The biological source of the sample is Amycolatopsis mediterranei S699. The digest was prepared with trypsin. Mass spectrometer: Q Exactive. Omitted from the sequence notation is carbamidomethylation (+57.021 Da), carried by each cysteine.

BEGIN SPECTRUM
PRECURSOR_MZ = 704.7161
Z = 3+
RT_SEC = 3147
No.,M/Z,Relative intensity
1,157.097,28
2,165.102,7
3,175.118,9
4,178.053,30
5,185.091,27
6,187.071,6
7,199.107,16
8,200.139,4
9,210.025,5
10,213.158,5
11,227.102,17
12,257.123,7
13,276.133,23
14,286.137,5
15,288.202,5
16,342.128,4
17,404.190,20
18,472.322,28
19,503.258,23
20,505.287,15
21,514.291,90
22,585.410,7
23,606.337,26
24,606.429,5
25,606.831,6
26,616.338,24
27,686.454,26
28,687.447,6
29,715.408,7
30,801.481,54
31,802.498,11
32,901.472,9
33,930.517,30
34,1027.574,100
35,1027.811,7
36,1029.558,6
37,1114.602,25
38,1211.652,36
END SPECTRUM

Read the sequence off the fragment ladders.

Precursor (3+) at m/z 704.7161: neutral mass 2111.126 Da.

y series, C-terminal end first, starting from the mass of water plus a proton (19.018):
y1 175.118: +156.100 = R
y2 288.202: +113.084 = L/I
y4 472.322: +184.120 = a gap, perhaps A + L/I
y5 585.410: +113.088 = L/I
y6 686.454: +101.044 = T
y7 801.481: +115.027 = D
y8 930.517: +129.036 = E
y9 1027.574: +97.057 = P
y10 1114.602: +87.028 = S
y11 1211.652: +97.050 = P
Step from the final y ion to the whole peptide (MH+): 900.48 = a stretch of undetermined residues

Reading the b ions from the N-terminus, with a proton (1.007) as the start:
b2 276.133: +275.126 = a gap, perhaps F + Q, or K + M(+15.99)
b3 404.190: +128.057 = Q
b4 503.258: +99.068 = V
b5 616.338: +113.080 = L/I
b6 715.408: +99.070 = V
b(n) 901.472: +186.064 = a gap, perhaps W, or A + D, or E + G

These singly charged ions give only part of the sequence: (275.126 Da)QVLV(186.064 Da)PSPEDTL(184.120 Da)LR. Leu and Ile weigh the same, so both are written L.

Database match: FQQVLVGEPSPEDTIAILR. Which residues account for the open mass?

- FQ: calculated 275.127, observed 275.126
- GE: calculated 186.064, observed 186.064
- AI: calculated 184.121, observed 184.120
Peptide mass: 2111.126 Da (calculated).

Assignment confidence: confident
Matched peaks: 157.097 is int(VG); 175.118 is y(1); 185.091 is int(PS); 187.071 is int(GE); 199.107 is int(EP-CO); 213.158 is int(VL); 227.102 is int(EP); 257.123 is int(QQ); 276.133 is b(2); 286.137 is int(VGE); 288.202 is y(2); 342.128 is int(PED); 404.190 is b(3); 472.322 is y(4); 503.258 is b(4); 505.287 is y(9)-H2O++; 514.291 is y(9)++; 585.410 is y(5); 606.337 is y(11)++; 616.338 is b(5); 686.454 is y(6); 715.408 is b(6); 801.481 is y(7); 901.472 is b(8); 930.517 is y(8); 1027.574 is y(9); 1114.602 is y(10); 1211.652 is y(11)